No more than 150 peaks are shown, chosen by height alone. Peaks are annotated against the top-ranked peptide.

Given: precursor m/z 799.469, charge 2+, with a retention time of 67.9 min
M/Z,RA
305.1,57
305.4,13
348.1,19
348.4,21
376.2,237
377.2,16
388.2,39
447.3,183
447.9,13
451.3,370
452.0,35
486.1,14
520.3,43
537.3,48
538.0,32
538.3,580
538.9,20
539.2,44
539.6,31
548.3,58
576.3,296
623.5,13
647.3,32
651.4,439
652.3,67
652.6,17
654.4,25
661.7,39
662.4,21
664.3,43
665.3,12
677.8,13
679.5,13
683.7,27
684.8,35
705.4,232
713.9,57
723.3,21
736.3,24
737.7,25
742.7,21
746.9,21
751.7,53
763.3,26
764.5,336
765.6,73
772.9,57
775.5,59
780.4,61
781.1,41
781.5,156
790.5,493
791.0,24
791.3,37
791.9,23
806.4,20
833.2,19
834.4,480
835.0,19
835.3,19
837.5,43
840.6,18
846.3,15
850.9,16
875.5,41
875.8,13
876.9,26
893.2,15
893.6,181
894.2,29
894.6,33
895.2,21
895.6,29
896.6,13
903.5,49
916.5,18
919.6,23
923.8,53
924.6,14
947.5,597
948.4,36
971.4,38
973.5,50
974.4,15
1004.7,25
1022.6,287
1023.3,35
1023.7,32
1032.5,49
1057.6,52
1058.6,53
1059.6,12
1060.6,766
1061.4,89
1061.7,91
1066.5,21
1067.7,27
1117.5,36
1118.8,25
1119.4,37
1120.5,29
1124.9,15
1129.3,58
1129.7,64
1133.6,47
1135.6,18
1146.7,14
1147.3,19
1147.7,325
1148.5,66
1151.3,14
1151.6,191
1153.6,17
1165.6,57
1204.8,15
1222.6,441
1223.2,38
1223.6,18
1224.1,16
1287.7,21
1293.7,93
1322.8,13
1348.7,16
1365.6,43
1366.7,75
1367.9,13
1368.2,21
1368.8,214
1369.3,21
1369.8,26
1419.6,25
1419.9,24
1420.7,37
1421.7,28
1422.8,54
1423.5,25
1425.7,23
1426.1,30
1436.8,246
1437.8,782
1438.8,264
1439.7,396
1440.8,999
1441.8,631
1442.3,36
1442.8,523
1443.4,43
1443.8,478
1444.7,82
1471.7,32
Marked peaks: 451.3 [y1] | 538.3 [y2] | 651.4 [y3] | 764.5 [y4] | 893.6 [y5] | 1022.6 [y6] | 1151.6 [y7] | 1222.6 [y8] | 376.2 [b1] | 447.3 [b2] | 576.3 [b3] | 705.4 [b4] | 834.4 [b5] | 947.5 [b6] | 1060.6 [b7] | 1147.7 [b8] | 520.3 [y2-H2O] | 1004.7 [y6-H2O] | 548.3 [a3] | 806.4 [a5] | 1032.5 [a7] | 790.5 [p-H2O^2] | 377.2 [b1 13C] | 652.3 [y3 13C] | 765.6 [y4 13C] | 948.4 [b6 13C] | 1148.5 [b8 13C]
Leading candidate: (tmtpro)-AAEEELLSK(tmtpro)
Certainty: secure
Next best: none in contention
Chemical formula: C58[13C]14H122N12[15N]4O23; Matched intensity: 45%; Bond coverage: 8 of 8; Order not fixed by the main ion series: none

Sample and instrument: Derived from Streptomyces formicae. Experimental condition: material: whole-cell biomass; medium: SFM agar; time: 5 days growth. Digested with trypsin. Instrument: Orbitrap Eclipse; fragmentation: CID. Fragment tolerance: 0.5 m/z.